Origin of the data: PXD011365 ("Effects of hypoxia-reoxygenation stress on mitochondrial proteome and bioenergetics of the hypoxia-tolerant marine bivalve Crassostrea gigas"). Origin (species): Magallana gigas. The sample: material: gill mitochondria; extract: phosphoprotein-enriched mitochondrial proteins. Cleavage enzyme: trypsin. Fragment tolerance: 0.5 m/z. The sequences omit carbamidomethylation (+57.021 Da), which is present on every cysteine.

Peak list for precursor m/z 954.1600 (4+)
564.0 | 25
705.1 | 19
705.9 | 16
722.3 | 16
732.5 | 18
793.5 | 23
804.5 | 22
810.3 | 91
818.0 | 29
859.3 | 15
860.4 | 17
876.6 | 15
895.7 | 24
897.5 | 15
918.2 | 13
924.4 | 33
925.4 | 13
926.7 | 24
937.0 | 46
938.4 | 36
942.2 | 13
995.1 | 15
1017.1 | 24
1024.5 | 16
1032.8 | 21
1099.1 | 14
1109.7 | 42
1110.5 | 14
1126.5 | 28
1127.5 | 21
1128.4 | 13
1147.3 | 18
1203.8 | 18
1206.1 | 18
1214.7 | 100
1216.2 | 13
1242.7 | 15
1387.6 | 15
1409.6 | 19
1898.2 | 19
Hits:
  AAPPADQAAMDTQEGEGQQPADPQPADPAVEEQGMEH | 0.60
Observed mass: 3812.611 Da
Assignments:
- 564.0: y10²⁺
- 722.3: b8
- 793.5: b9
- 818.0: y15²⁺
- 859.3: y7
- 924.4: b10
- 925.4: b10 isotope
- 1032.8: b21²⁺
- 1126.5: y10
- 1127.5: y10 isotope
- 1242.7: b25-H2O²⁺
- 1409.6: y13